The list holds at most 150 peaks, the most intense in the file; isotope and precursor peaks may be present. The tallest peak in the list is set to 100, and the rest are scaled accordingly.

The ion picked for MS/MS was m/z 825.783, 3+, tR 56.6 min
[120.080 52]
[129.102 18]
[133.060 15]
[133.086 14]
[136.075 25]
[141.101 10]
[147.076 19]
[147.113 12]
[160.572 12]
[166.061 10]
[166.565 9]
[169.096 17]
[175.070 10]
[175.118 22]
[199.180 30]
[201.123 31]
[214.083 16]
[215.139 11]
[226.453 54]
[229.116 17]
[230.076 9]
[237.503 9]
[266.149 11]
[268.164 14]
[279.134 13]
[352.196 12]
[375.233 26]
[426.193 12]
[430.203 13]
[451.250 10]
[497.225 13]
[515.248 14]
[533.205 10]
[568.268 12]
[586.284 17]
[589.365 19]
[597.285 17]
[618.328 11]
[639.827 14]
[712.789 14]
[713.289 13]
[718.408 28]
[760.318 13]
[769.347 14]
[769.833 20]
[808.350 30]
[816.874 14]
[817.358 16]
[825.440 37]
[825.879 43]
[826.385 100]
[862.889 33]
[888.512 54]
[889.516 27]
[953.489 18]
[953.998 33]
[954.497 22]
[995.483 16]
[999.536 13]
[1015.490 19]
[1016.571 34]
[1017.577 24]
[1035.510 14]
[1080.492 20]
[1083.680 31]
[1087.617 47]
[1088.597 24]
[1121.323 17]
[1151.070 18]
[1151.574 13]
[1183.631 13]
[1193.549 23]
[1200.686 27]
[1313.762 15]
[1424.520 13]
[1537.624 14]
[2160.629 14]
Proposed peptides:
  DLGSAAAPFNAFLIAQGLETLSLR 0.99
Mods: none
Elemental formula: C112H179N29O34
Calculated monoisotopic mass: 2474.3169 Da
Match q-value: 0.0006
Ions assigned: 175.118 -> y1 | 375.233 -> y3 | 589.365 -> y5 | 718.408 -> y6 | 888.512 -> y8 | 1016.571 -> y9 | 1087.617 -> y10 | 1200.686 -> y11 | 1313.762 -> y12 | 229.116 -> b2 | 515.248 -> b6 | 586.284 -> b7 | 1015.490 -> b11 | 999.536 -> y9-NH3 | 426.193 -> b5-H2O | 497.225 -> b6-H2O | 568.268 -> b7-H2O | 201.123 -> a2 | 120.080 -> immonium F | 889.516 -> y8 M+1 | 1017.577 -> y9 M+1

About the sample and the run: Experimental condition: organism: Mycobacterium smegmatis; material: cell lysate immunoprecipitate; treatment: anti-FLAG pull-down; time: 12 h growth. Proteins were digested with trypsin. These are HCD spectra acquired on orbitrap.